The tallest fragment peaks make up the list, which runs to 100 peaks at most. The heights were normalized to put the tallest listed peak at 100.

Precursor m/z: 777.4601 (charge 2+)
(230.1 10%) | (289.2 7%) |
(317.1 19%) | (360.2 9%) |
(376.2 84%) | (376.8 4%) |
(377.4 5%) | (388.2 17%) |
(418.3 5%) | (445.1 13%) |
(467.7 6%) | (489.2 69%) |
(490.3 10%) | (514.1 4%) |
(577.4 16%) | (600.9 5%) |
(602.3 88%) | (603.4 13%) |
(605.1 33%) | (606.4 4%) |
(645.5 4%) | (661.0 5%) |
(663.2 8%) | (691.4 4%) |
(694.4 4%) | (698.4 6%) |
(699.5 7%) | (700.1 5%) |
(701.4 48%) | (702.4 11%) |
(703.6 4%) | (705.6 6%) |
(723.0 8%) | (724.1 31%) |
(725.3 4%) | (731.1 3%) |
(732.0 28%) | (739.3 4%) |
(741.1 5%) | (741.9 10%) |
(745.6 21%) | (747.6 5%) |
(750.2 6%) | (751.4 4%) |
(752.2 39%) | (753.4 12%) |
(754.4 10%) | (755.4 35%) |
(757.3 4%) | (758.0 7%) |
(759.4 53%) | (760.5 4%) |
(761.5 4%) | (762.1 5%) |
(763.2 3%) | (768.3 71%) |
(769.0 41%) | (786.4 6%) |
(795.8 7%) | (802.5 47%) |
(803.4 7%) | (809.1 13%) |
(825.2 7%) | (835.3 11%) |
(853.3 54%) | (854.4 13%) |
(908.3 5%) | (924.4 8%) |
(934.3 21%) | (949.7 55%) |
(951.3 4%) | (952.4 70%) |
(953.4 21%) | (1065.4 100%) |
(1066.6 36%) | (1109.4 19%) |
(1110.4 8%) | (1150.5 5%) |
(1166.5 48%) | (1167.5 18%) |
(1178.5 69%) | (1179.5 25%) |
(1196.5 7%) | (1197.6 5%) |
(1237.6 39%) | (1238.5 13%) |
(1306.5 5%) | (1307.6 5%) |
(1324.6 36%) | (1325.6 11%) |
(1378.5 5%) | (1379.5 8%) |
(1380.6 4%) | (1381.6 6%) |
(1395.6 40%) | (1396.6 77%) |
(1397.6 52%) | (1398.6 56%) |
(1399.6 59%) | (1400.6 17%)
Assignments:
- y(1) +K[TMT6plex], 376.2
- y(2) +L, 489.2
- y(3) +L, 602.3
- y(4) +V, 701.4
- y(5) +T, 802.5
- y(6) +F, 949.7
- y(7) +C[Carbamidomethyl], 1109.4
- y(8) +G, 1166.5
- y(9) +A, 1237.6
- b(1) +[TMT6plex]-S, 317.1
- b(2) +A, 388.2
- b(3) +G, 445.1
- b(4) +C[Carbamidomethyl], 605.1
- b(5) +F, 752.2
- b(6) +T, 853.3
- b(7) +V, 952.4
- b(8) +L, 1065.4
- b(9) +L, 1178.5
- b(6)-H2O, 835.3
- b(7)-H2O, 934.3
- a(1), 289.2
- a(2), 360.2
- a(9), 1150.5
- p-H2O²⁺, 768.3
- y(2) isotope, 490.3
- y(3) isotope, 603.4
- y(4) isotope, 702.4
- b(5) isotope, 753.4
- y(5) isotope, 803.4
- b(6) isotope, 854.4
- b(7) isotope, 953.4
- b(8) isotope, 1066.6
- y(7) isotope, 1110.4
- y(8) isotope, 1167.5
- b(9) isotope, 1179.5
- y(9) isotope, 1238.5
Interpretation: [TMT6plex]-SAGC[Carbamidomethyl]FTVLLK[TMT6plex], almost certain
Error: +0.2 ppm
Organism: Saccharomyces cerevisiae
Neutral mass: 1552.906 Da

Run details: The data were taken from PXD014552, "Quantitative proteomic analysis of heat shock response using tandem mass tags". Sample origin: Saccharomyces cerevisiae. Low-resolution MS/MS; allow 0.5 m/z on fragment masses.